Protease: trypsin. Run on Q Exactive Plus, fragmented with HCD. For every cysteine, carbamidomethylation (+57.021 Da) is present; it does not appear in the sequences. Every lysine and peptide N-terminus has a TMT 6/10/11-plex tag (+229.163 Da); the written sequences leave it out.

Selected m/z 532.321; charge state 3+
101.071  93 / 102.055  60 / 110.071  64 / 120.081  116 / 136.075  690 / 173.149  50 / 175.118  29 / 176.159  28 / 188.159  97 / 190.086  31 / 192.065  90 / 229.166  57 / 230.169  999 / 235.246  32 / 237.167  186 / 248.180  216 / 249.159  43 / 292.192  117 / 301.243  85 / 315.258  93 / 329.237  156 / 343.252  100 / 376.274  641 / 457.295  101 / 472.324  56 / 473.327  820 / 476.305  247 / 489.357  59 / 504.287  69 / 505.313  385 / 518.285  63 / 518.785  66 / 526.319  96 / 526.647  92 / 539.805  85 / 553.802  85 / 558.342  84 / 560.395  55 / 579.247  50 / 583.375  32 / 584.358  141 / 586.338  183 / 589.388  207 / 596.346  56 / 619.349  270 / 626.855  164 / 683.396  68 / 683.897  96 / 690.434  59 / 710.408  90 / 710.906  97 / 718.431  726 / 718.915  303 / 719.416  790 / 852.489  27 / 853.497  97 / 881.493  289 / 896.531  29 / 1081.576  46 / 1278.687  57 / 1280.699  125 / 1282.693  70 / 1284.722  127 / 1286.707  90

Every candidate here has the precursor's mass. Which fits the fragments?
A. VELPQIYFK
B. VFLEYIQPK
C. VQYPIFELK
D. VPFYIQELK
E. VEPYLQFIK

B: VFLEYIQPK. Matched b and y ions: 2 for A, 8 for B, 4 for C, 3 for D and 3 for E.

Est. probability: 99%
Peak labels:
| m/z | ion |
|---|---|
| 376.27 | y1+ |
| 473.33 | y2+ |
| 237.17 | y2++ |
| 329.24 | b1+ |
| 476.31 | b2+ |
| 589.39 | b3+ |
| 718.43 | b4+ |
| 881.49 | b5+ |
| 583.38 | y3-H2O+ |
| 584.36 | y3-NH3+ |
| 301.24 | a1+ |
| 690.43 | a4+ |
| 853.50 | a5+ |
| 526.32 | p-H2O+++ |
| 526.65 | p-NH3+++ |
| 101.07 | Imm-Q |
| 102.06 | Imm-E |
| 120.08 | Imm-F |
| 136.08 | Imm-Y |
| 230.17 | intact tag |